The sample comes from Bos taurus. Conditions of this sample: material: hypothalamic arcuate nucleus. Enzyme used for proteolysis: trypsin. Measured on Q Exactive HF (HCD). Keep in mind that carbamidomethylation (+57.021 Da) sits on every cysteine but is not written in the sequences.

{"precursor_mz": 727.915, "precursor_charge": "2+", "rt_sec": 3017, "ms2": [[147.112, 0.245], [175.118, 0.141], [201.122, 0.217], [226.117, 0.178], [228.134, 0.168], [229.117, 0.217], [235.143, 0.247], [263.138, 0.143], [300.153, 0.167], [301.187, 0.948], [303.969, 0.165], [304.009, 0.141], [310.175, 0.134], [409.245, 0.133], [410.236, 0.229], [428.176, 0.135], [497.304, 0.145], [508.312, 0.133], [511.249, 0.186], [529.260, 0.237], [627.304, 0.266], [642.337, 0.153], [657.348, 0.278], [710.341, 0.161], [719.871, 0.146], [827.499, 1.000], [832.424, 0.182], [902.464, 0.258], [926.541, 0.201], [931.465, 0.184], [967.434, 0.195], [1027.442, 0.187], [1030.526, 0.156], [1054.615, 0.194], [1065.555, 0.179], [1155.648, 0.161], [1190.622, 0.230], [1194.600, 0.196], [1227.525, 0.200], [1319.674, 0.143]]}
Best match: DLATGAVPASLKPSK, 0.90
Modifications: none | Elemental formula: C64H111N17O21 | Protein match: Microtubule associated protein 1A (MAP1A, A0A3Q1M9Z4) | Location: 536-550 | Stretches of unproven order: D1-L2, G5-A6, P8-S14
Annotation: 147.112 [y1] | 827.499 [y8] | 1054.615 [y11] | 229.117 [b2] | 300.153 [b3] | 529.260 [b6] | 511.249 [b6-H2O] | 201.122 [a2] | 228.134 [int GAV] | 497.304 [int PASLK]
Likely co-fragmented peptide: VYETDNNIVVYK [z=2] - 263.138 [b2] | 310.175 [y2] | 409.245 [y3] | 508.312 [y4] | 1065.555 [y9] | 1194.600 [y10]